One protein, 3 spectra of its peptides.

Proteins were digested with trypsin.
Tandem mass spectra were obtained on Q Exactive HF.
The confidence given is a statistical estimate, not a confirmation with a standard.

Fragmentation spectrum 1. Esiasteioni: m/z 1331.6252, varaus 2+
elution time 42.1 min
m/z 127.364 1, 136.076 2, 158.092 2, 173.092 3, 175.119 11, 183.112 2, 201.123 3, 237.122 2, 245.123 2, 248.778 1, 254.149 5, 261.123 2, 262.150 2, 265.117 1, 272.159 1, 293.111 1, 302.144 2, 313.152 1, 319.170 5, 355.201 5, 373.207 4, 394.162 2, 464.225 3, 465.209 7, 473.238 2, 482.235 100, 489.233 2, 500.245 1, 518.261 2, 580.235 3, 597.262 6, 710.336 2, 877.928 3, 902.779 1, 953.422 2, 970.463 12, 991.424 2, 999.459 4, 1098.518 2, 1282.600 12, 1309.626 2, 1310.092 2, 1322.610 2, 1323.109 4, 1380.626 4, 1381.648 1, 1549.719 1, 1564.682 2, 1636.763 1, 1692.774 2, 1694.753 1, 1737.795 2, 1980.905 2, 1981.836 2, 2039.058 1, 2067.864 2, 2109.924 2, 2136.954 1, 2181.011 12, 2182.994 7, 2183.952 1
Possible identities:
1. ATVTYEGGETSQRPSQPYIDYGSR (99%)
Peak annotations:
m/z 127.364 1 "?", 136.076 2 "Y immonium", 158.092 2 "y1-NH3", 173.092 3 "b2", 175.119 11 "y1", 183.112 2 "int TV-H2O", 201.123 3 "int TV", 237.122 2 "int TY-CO", 245.123 2 "y2-NH3", 248.778 1 "?", 254.149 5 "b3-H2O", 261.123 2 "int PY", 262.150 2 "y2", 265.117 1 "int TY", 272.159 1 "b3", 293.111 1 "int YE", 302.144 2 "y3-NH3", 313.152 1 "int PSQ", 319.170 5 "y3", 355.201 5 "b4-H2O", 373.207 4 "b4", 394.162 2 "int TYE", 464.225 3 "y4-H2O", 465.209 7 "y4-NH3", 473.238 2 "?", 482.235 100 "y4", 489.233 2 "int PYID", 500.245 1 "?", 518.261 2 "b5-H2O", 580.235 3 "y5-NH3", 597.262 6 "y5", 710.336 2 "y6", 877.928 3 "y15 2+", 902.779 1 "?", 953.422 2 "y8-NH3", 970.463 12 "y8", 991.424 2 "b10-H2O", 999.459 4 "y18 2+", 1098.518 2 "y9", 1282.600 12 "y11", 1309.626 2 "?", 1310.092 2 "?", 1322.610 2 "parent-H2O 2+", 1323.109 4 "parent-NH3 2+", 1380.626 4 "b13", 1381.648 1 "?", 1549.719 1 "y13-NH3", 1564.682 2 "?", 1636.763 1 "y14-NH3", 1692.774 2 "b16", 1694.753 1 "?", 1737.795 2 "y15-NH3", 1980.905 2 "y18-NH3", 1981.836 2 "?", 2039.058 1 "?", 2067.864 2 "?", 2109.924 2 "y19-NH3", 2136.954 1 "?", 2181.011 12 "b20", 2182.994 7 "?", 2183.952 1 "?"

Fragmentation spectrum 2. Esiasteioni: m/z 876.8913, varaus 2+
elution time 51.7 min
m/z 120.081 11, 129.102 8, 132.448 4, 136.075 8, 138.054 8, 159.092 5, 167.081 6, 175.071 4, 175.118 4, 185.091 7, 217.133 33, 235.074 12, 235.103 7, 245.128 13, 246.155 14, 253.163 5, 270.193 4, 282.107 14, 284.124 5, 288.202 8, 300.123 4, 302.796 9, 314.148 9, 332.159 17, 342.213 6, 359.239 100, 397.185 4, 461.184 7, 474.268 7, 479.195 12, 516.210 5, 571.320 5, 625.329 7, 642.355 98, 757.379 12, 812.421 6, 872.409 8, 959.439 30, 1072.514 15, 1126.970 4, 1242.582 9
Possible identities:
1. DSPFSM(ox)ISDDPADIRA (99%)
Peak annotations:
m/z 120.081 11 "F immonium", 129.102 8 "?", 132.448 4 "?", 136.075 8 "?", 138.054 8 "?", 159.092 5 "?", 167.081 6 "int SP-H2O", 175.071 4 "a2", 175.118 4 "?", 185.091 7 "int SP", 217.133 33 "int PF-CO", 235.074 12 "int SM(ox)", 235.103 7 "?", 245.128 13 "int PF", 246.155 14 "y2", 253.163 5 "?", 270.193 4 "int IR", 282.107 14 "b3-H2O", 284.124 5 "int DPA", 288.202 8 "?", 300.123 4 "?", 302.796 9 "?", 314.148 9 "int SPF-H2O", 332.159 17 "int SPF", 342.213 6 "y3-NH3", 359.239 100 "y3", 397.185 4 "?", 461.184 7 "?", 474.268 7 "y4", 479.195 12 "int PFSM(ox)", 516.210 5 "b5-H2O", 571.320 5 "?", 625.329 7 "y6-NH3", 642.355 98 "y6", 757.379 12 "y7", 812.421 6 "?", 872.409 8 "y8", 959.439 30 "y9", 1072.514 15 "y10", 1126.970 4 "?", 1242.582 9 "?"

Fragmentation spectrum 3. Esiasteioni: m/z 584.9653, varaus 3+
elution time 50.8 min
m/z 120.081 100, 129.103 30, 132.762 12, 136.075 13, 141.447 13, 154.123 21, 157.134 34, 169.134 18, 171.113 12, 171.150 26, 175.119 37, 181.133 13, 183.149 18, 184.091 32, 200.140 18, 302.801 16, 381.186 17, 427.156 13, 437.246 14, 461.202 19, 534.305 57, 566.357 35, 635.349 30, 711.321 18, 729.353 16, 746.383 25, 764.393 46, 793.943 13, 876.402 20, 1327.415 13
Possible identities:
1. KEASPESFLETPVYR (99%)
Peak annotations:
m/z 120.081 100 "F immonium", 129.103 30 "?", 132.762 12 "?", 136.075 13 "Y immonium", 141.447 13 "?", 154.123 21 "?", 157.134 34 "?", 169.134 18 "?", 171.113 12 "?", 171.150 26 "?", 175.119 37 "y1", 181.133 13 "?", 183.149 18 "?", 184.091 32 "?", 200.140 18 "?", 302.801 16 "?", 381.186 17 "?", 427.156 13 "?", 437.246 14 "y3", 461.202 19 "int PESF", 534.305 57 "y4", 566.357 35 "?", 635.349 30 "y5", 711.321 18 "b7-H2O", 729.353 16 "b7", 746.383 25 "y6-H2O", 764.393 46 "y6", 793.943 13 "?", 876.402 20 "b8", 1327.415 13 "?"

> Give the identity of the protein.
Laccase abr2 (abr2, E9RBR0, Aspergillus fumigatus).

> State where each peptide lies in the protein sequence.
DSPFSMISDDPADIRA (143-158), ATVTYEGGETSQRPSQPYIDYGSR (359-382), KEASPESFLETPVYR (512-526).

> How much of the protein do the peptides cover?
They cover 9% of the protein, 55 of its 587 residues.